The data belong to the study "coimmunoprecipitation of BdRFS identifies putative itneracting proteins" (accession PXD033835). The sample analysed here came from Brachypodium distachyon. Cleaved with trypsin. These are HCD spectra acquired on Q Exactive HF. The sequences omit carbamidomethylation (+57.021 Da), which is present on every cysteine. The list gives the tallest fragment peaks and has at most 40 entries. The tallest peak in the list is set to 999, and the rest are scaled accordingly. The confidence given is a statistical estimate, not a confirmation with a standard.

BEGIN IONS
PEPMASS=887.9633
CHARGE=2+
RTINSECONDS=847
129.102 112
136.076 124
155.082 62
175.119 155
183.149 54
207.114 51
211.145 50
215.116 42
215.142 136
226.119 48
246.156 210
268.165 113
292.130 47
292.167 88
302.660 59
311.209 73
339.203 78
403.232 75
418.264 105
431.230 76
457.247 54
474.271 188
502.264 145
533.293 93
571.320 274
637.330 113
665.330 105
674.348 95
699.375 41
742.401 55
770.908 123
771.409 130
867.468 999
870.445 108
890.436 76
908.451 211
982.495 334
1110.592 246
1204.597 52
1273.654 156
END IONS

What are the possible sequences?
YAGPLYKDPAQPVEAR (prob. 99%)

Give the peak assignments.
867.468 = y8, 982.495 = y9, 571.320 = y5, 1110.592 = y10, 908.451 = b8, 246.156 = y2, 474.271 = y4, 1273.654 = y11, 175.119 = y1, 502.264 = b5, 771.409 = y14++ M+1, 136.076 = Imm-Y, 770.908 = y14++, 268.165 = int(GPL), 637.330 = y11++, 665.330 = b6, 292.167 = int(YK), 339.203 = int(AGPL), 890.436 = b8-H2O, 431.230 = int(GPLY), 155.082 = int(GP), 742.401 = y13++, 183.149 = int(PL-CO), 1204.597 = b11, 207.114 = a2, 211.145 = int(PL), 226.119 = int(QP), 292.130 = b3, 699.375 = y6

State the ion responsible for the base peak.
For m/z 867.468, the assignment is y8: the last 8 residues (PAQPVEAR), charge 1+.

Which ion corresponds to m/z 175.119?
The peak at m/z 175.119 is the ion y1, which here means the last residue (R), charge 1+.